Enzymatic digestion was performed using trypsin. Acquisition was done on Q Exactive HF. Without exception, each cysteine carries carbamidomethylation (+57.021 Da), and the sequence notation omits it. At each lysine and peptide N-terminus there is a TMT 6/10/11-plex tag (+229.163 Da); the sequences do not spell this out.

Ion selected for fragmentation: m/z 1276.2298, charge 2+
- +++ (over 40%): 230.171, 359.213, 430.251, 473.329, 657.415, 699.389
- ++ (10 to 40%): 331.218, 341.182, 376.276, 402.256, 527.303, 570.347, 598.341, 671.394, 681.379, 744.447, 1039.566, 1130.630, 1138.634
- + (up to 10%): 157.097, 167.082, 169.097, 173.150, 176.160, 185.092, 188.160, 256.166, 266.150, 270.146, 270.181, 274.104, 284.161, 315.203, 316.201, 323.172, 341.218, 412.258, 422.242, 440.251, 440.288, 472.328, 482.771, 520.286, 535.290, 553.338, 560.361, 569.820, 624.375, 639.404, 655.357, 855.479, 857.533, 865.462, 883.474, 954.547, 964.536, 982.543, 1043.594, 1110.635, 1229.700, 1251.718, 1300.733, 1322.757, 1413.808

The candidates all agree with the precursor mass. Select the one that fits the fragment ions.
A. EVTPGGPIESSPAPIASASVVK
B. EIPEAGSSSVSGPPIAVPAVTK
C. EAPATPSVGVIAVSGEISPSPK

Best fit: C
Ion types: b and y; matched: 2 for A, 2 for B and 22 for C.

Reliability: very strong
Fragment assignments: {"376.276": "y1+", "473.329": "y2+", "560.361": "y3+", "657.415": "y4+", "744.447": "y5+", "857.533": "y6+", "1043.594": "y8+", "1130.630": "y9+", "1229.700": "y10+", "1300.733": "y11+", "1413.808": "y12+", "359.213": "b1+", "430.251": "b2+", "527.303": "b3+", "598.341": "b4+", "699.389": "b5+", "883.474": "b7+", "982.543": "b8+", "1039.566": "b9+", "1138.634": "b10+", "1251.718": "b11+", "1322.757": "b12+", "639.404": "y4-H2O+", "681.379": "b5-H2O+", "865.462": "b7-H2O+", "964.536": "b8-H2O+", "331.218": "a1+", "402.256": "a2+", "570.347": "a4+", "671.394": "a5+", "855.479": "a7+", "954.547": "a8+", "1110.635": "a10+", "157.097": "internal-VG", "167.082": "internal-PS-H2O", "169.097": "internal-AP", "185.092": "internal-PS", "256.166": "internal-VGV", "266.150": "internal-PSV-H2O", "270.146": "internal-PAT", "270.181": "internal-GVI", "274.104": "internal-SGE", "284.161": "internal-PSV", "341.182": "internal-APAT", "341.218": "internal-GVIA", "440.251": "internal-PSVGV", "553.338": "internal-PSVGVI", "230.171": "tag ion"}